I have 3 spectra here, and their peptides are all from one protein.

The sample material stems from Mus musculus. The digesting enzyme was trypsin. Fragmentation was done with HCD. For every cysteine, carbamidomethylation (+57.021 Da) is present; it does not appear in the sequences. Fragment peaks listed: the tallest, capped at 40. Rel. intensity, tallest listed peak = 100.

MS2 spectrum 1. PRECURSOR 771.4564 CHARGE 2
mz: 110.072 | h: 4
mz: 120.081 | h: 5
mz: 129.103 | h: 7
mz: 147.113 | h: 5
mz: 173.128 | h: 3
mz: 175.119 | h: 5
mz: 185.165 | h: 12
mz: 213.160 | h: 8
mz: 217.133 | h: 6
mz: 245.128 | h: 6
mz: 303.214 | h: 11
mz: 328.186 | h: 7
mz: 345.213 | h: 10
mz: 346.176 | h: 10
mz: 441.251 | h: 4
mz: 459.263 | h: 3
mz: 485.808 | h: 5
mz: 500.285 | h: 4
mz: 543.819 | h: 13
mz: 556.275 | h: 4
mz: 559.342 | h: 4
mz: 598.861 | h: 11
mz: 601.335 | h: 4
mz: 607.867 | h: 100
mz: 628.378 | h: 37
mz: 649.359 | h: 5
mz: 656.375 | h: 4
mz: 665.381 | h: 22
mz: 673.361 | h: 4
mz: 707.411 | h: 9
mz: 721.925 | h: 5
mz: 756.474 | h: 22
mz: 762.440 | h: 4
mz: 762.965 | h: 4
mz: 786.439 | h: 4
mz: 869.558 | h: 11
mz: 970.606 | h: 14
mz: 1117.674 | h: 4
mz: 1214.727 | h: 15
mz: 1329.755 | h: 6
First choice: VLDPFTIKPLDRK (0.99)
Annotated peaks:
120.081: immonium F
129.103: y1-H2O
147.113: y1
185.165: a2
213.160: b2
217.133: int PF-CO
245.128: int PF
303.214: y2
328.186: b3
346.176: int PFT
459.263: int PFTI
485.808: y8(2+)
559.342: y9(2+)
598.861: y10-H2O(2+)
607.867: y10(2+)
628.378: y5
656.375: y11-H2O(2+)
665.381: y11(2+)
673.361: b6
721.925: y12(2+)
756.474: y6
786.439: b7
869.558: y7
970.606: y8
1117.674: y9
1214.727: y10
1329.755: y11

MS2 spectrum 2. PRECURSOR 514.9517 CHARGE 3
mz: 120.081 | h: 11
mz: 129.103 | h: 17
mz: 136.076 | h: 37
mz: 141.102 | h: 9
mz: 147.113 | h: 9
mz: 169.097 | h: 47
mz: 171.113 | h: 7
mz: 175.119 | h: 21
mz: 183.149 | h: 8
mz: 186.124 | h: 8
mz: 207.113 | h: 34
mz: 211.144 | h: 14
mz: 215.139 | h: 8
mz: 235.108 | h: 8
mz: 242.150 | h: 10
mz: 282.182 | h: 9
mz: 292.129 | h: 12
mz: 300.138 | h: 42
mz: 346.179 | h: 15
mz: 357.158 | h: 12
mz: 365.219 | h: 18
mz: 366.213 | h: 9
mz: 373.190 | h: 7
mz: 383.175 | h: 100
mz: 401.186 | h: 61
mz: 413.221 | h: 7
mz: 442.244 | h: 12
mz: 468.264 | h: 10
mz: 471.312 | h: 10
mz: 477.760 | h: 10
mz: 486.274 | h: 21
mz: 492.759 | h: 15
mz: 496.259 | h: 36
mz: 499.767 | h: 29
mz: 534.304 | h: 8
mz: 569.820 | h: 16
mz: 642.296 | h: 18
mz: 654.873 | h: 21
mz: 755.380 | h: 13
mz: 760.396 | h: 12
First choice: AYGLALAKLGHASDR (0.99)
Annotated peaks:
136.076: immonium Y
175.119: y1
207.113: a2
235.108: b2
242.150: int GLA
292.129: b3
442.244: y8(2+)
477.760: y9(2+)
534.304: y10(2+)
569.820: y11(2+)
642.296: y6
654.873: y13(2+)
755.380: y7

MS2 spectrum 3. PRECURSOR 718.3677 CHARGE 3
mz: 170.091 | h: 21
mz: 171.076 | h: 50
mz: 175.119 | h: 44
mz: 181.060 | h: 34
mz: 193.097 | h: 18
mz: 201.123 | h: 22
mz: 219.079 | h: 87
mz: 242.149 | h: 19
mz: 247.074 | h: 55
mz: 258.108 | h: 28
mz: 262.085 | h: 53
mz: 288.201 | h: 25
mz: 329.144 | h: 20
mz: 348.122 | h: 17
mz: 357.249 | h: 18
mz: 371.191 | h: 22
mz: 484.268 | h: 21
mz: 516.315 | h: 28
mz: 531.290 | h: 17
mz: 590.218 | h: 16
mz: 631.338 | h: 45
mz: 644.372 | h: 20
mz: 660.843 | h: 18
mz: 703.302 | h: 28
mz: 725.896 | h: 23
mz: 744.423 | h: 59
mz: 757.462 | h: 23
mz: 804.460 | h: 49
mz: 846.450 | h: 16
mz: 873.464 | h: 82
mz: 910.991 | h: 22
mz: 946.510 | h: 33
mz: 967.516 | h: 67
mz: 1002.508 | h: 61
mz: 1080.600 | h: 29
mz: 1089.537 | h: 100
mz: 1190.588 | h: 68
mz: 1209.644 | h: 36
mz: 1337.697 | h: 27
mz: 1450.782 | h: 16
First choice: NM(+15.99)AEQIIQEIYSQVQSKK (0.99)
Annotated peaks:
262.085: b2
329.144: int AEQ
348.122: int M(+15.99)AE
371.191: int EQI
484.268: y8(2+)
590.218: b5
631.338: y16(3+)
660.843: y11-NH3(2+)
703.302: b6
725.896: y12(2+)
804.460: y7
910.991: y15(2+)
946.510: y16(2+)
967.516: y8
1080.600: y9
1209.644: y10
1337.697: y11
1450.782: y12

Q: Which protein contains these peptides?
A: Transketolase (Tkt, P40142).

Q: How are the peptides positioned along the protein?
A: NMAEQIIQEIYSQVQSKK (265-282), AYGLALAKLGHASDR (320-334), VLDPFTIKPLDRK (531-543).

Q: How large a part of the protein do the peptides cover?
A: 46 of 623 residues; coverage 7%.